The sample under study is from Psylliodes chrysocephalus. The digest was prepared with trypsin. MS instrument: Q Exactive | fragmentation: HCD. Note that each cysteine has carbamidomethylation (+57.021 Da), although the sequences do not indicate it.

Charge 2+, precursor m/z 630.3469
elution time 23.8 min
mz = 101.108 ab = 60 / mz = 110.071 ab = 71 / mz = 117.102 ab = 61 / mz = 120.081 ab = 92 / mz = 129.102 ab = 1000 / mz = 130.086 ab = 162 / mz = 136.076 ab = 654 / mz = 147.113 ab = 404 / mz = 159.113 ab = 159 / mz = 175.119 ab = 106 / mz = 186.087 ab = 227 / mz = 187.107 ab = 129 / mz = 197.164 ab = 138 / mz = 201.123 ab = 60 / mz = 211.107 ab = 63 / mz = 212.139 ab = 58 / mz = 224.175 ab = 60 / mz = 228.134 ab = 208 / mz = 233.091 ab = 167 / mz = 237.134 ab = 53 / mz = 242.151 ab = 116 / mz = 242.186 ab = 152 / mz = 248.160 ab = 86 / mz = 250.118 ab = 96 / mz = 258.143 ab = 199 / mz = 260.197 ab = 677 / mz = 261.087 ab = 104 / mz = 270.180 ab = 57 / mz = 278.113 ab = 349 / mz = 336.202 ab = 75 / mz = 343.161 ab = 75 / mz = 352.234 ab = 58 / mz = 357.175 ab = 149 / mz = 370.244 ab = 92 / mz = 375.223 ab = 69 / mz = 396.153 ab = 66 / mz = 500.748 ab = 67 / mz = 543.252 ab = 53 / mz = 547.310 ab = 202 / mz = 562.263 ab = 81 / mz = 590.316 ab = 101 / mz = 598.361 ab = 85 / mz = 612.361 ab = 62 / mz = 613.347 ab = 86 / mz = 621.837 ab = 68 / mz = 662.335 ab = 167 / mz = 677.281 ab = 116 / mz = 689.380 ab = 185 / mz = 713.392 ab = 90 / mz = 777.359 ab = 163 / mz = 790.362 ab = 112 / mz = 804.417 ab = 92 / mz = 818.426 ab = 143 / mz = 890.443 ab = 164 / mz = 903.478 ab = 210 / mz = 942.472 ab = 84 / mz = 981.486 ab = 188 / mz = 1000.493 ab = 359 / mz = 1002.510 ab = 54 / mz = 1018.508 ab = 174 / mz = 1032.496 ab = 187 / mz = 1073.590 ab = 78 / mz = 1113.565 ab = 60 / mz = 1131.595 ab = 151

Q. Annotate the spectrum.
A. y1+ 147.11; y2+ 260.20; y3+ 375.22; y5+ 547.31; y6+ 662.34; y7+ 777.36; y8+ 890.44; y9+ 1018.51; y10+ 1131.60; b2+ 242.19; b3+ 370.24; b5+ 598.36; b6+ 713.39; b9+ 1000.49; b9++ 500.75; b10+ 1113.57; y1-H2O+ 129.10; y1-NH3+ 130.09; b2-H2O+ 224.18; b3-H2O+ 352.23; a1+ 101.11; parent-NH3++ 621.84; QID internal 357.18

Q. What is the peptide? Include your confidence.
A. KIQIDN(+0.98)TADIK
Assignment confidence: 0.99

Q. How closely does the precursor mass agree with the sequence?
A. Theory gives m/z 630.3457; the error is then +1.9 ppm.

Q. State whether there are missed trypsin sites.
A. Uncut after K1; total 1.

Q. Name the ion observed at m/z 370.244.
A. At m/z 370.244 the ion is b3+, which denotes the first 3 residues (KIQ), charge 1+.